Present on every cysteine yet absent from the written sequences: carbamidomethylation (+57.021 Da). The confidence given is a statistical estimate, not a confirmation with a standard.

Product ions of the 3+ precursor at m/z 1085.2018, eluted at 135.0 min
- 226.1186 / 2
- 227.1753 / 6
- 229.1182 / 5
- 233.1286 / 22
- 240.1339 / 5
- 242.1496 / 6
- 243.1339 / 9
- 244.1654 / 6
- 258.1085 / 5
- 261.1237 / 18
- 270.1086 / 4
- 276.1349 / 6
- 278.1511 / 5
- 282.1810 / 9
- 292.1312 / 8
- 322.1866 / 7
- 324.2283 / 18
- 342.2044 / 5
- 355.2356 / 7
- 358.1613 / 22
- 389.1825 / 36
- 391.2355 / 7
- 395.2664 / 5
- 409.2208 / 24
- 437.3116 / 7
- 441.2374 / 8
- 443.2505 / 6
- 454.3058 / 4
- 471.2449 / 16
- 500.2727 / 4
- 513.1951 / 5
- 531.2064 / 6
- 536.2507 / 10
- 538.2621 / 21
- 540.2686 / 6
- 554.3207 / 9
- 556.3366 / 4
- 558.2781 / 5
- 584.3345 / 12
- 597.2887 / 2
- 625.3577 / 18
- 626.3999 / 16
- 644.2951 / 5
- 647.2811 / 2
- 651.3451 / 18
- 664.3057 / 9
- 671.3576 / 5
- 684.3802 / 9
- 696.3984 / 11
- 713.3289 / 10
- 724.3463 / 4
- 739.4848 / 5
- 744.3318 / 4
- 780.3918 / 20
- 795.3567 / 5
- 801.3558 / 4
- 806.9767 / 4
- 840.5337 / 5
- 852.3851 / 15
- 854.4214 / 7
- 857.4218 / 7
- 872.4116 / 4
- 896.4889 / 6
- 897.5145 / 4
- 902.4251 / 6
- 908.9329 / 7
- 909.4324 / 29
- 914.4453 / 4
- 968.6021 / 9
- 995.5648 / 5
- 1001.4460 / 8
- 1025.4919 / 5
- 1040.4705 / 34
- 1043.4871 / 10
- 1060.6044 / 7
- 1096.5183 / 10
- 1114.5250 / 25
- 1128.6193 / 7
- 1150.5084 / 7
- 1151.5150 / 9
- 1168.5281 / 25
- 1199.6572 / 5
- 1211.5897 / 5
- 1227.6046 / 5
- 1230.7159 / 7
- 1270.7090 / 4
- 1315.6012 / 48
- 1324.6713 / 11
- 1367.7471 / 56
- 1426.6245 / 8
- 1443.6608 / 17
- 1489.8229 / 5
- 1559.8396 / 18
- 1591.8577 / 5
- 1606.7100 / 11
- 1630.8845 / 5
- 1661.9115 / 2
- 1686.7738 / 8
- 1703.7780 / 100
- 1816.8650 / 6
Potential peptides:
#1 IEDLLSGEGEAPILLPYQFQMEEIESFR (prob. 0.99)
Calculated mass: 3252.5900 Da; Cleavages seen: 24 of 27; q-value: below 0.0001; From protein: Probable ATP-dependent RNA helicase DDX56 (Ddx56, Q9D0R4); Species: Mus musculus; Measured neutral mass: 3252.584 Da
Annotation: internal LL (227.18), internal DL (229.12), b2 (243.13), internal GEA (258.11), y4-17^2+ (261.12), internal QF (276.13), internal API (282.18), internal YQ (292.13), y2 (322.19), internal PIL (324.23), internal DLL (342.20), b3 (358.16), internal PYQ (389.18), internal APIL (395.27), y3 (409.22), internal PILL (437.31), a4 (443.25), b4 (471.24), internal PYQF (536.25), y4 (538.26), a5 (556.34), b5 (584.33), y5 (651.35), internal PYQFQ (664.31), b6 (671.36), y11-18^2+ (713.33), y6 (780.39), y12-17^2+ (795.36), y13^2+ (852.39), b8 (857.42), y14^2+ (908.93), y7 (909.43), b9 (914.45), b10-18 (1025.49), y8 (1040.47), b10 (1043.49), b11-18 (1096.52), b11 (1114.53), y9-18 (1150.51), y9-17 (1151.52), y9 (1168.53), b12 (1211.59), y10 (1315.60), b13 (1324.67), y11-17 (1426.62), y11 (1443.66), y12 (1606.71), y13 (1703.78), y14 (1816.87)
Further peaks fit a co-eluting peptide: AAVLVQQWVSYADTELIPAACGATLPALGLR, charge 3, m/z 1085.58; its peaks: b3 (242.15), b4 (355.24), b5 (454.31), y6 (626.40), y7 (739.48), y8 (840.53), b9 (995.56), y11 (1128.62), y12 (1199.66), y14 (1367.75)

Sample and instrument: Sample origin: Mus musculus. Conditions of this sample: genotype: wild type. The proteins were cleaved with trypsin. Ion dissociation was performed by HCD.